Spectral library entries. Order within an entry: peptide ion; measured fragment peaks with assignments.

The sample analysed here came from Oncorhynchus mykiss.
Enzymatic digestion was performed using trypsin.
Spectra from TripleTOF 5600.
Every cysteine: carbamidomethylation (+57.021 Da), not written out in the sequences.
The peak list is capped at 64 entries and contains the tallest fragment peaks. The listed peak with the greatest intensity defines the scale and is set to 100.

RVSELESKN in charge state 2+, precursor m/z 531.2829
211.157,"4"
216.133,"23" (internal-SK)
217.082,"2" (internal-SE)
243.146,"2" (y2-H2O)
244.170,"6"
248.157,"8"
256.173,"2" (b2)
261.153,"5" (y2)
262.141,"2"
286.185,"2"
288.977,"3"
313.156,"5"
344.181,"4"
345.166,"3"
348.192,"13" (y3)
361.246,"3"
444.252,"8" (a4)
455.228,"7" (b4-NH3)
472.245,"13" (b4)
513.758,"4"
522.275,"7" (precursor-H2O²⁺)
522.775,"17" (precursor-NH3²⁺)
529.625,"4"
557.332,"3"
568.297,"3"
585.336,"26" (b5)
603.350,"3"
686.389,"22"
687.381,"3"
697.356,"8" (b6-NH3)
714.380,"100" (b6)
715.370,"8"
755.393,"5"
773.415,"23" (a7)
783.401,"16" (b7-H2O)
801.412,"67" (b7)
802.399,"6"
818.427,"5"
818.488,"3"
882.371,"2"
883.367,"5"
883.465,"3"
912.466,"2" (b8-NH3)
929.495,"21" (b8)
930.535,"3"
947.511,"5"
956.443,"4"
1077.969,"1"
1140.582,"1"
1325.591,"1"
Estimated confidence: firm, 99%

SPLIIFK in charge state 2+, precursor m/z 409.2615
201.127,"4"
211.149,"9"
227.176,"18" (internal-LI)
231.148,"3"
257.159,"3"
261.173,"5"
276.176,"6"
294.181,"33" (y2)
298.176,"9" (b3)
324.232,"9" (internal-PLI)
340.264,"10"
383.279,"8"
400.265,"6" (precursor-H2O²⁺)
407.268,"55" (y3)
411.260,"13" (b4)
471.295,"6"
496.352,"4" (a5)
520.350,"64" (y4)
521.341,"9"
524.354,"8" (b5)
574.347,"10"
610.305,"3"
628.375,"4"
633.437,"100" (y5)
643.421,"3"
654.389,"3"
668.323,"4"
685.287,"3"
704.392,"3"
718.399,"3"
730.493,"50" (y6)
730.495,"20"
731.511,"3"
943.515,"1"
981.339,"1"
998.429,"1"
1005.394,"1"
1150.335,"1"
Estimated confidence: firm, 99%

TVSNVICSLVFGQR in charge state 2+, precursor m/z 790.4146
201.125,"15" (b2)
202.081,"15" (internal-SN)
211.148,"8"
226.111,"6"
242.157,"6"
258.156,"6"
278.118,"6"
282.112,"6"
286.142,"8"
298.123,"8"
301.151,"23" (internal-VSN)
310.223,"8"
330.178,"11"
339.167,"10"
360.220,"11"
361.168,"10"
396.162,"8"
446.325,"17"
473.271,"12" (a5)
483.241,"10"
483.280,"8"
484.244,"11" (b5-NH3)
490.231,"8"
501.259,"12" (b5)
507.271,"15" (y4)
508.242,"8"
523.296,"8"
561.296,"8"
602.266,"8"
606.325,"19" (y5)
606.376,"6"
651.353,"8"
719.412,"15" (y6)
757.359,"8" (b7-NH3)
802.304,"9"
806.448,"29" (y7)
807.480,"8"
812.462,"8"
891.353,"8"
948.415,"6"
966.475,"94" (y8)
1010.442,"6"
1047.513,"8"
1062.534,"13" (y9-NH3)
1063.522,"6"
1079.566,"100" (y9)
1087.539,"6"
1089.521,"8"
1130.552,"4"
1135.577,"6"
1178.599,"8"
1179.655,"8"
1209.641,"4"
1223.693,"4"
1290.558,"6"
1292.676,"9" (y11)
1318.640,"8"
1349.717,"4"
1355.667,"4"
1362.640,"6"
1379.723,"46" (y12)
1380.708,"8"
1383.543,"8"
1712.790,"13"
Estimated confidence: firm, 99%

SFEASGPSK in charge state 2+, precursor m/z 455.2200
207.111,"24" (a2)
234.148,"9" (y2)
235.111,"9" (b2)
239.090,"14"
249.160,"100"
277.161,"9"
292.142,"14"
304.192,"9"
322.611,"14"
331.195,"14" (y3)
363.201,"14"
388.223,"14" (y4)
400.835,"24"
418.839,"19"
451.263,"14"
475.244,"19" (y5)
546.292,"19" (y6)
638.276,"19"
657.302,"19"
674.361,"14"
675.321,"71" (y7)
677.303,"9"
722.330,"15"
737.380,"9"
747.356,"9"
761.393,"11"
778.414,"9"
778.464,"9"
796.328,"9"
796.439,"9"
805.377,"9" (y8-NH3)
894.439,"9"
997.371,"5"
1145.356,"5"
1366.621,"5"
1371.484,"5"
Estimated confidence: firm, 99%

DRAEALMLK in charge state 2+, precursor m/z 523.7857
212.115,"2"
215.137,"1"
234.122,"1"
242.184,"2"
244.166,"1"
245.150,"1"
255.111,"4" (b2-NH3)
260.199,"6" (y2)
269.122,"2"
272.133,"1" (b2)
286.150,"2"
301.145,"1"
375.194,"4"
472.218,"7" (b4)
490.234,"2"
501.669,"4"
514.692,"3"
514.789,"2" (precursor-H2O²⁺)
515.262,"3" (a5)
526.232,"2" (b5-NH3)
543.260,"9" (b5)
592.290,"2"
628.152,"1"
628.350,"7"
656.336,"29" (b6)
672.345,"3"
759.386,"16" (a7)
775.441,"2" (y7)
776.465,"2"
787.377,"47" (b7)
819.374,"4"
820.393,"5"
856.489,"2"
872.458,"15"
873.475,"2"
897.453,"1"
900.466,"19" (b8)
901.447,"3"
917.499,"2"
931.536,"4" (y8)
1026.571,"2"
1046.359,"4"
1046.563,"100"
Estimated confidence: firm, 99%

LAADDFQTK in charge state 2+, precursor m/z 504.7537
207.107,"4"
210.141,"3"
213.099,"3"
219.087,"3"
227.115,"3"
231.063,"3" (internal-DD)
231.106,"3"
235.121,"5"
252.118,"4"
318.143,"4"
343.173,"4"
359.190,"8" (y3-NH3)
365.166,"4"
376.202,"4"
391.211,"5"
400.976,"5"
452.552,"4"
488.249,"4"
523.291,"12" (y4)
638.309,"22" (y5)
664.296,"4"
672.317,"7"
674.349,"5"
706.836,"4"
721.335,"4"
723.335,"5"
734.300,"4"
735.342,"4" (y6-H2O)
753.348,"28" (y6)
774.425,"4"
789.429,"7"
806.347,"5"
820.368,"3"
824.373,"100" (y7)
825.424,"4"
855.437,"3"
877.425,"3" (y8-H2O)
888.422,"3"
895.424,"57" (y8)
910.439,"4"
1122.537,"1"
1238.477,"3"
1249.529,"1"
Estimated confidence: firm, 99%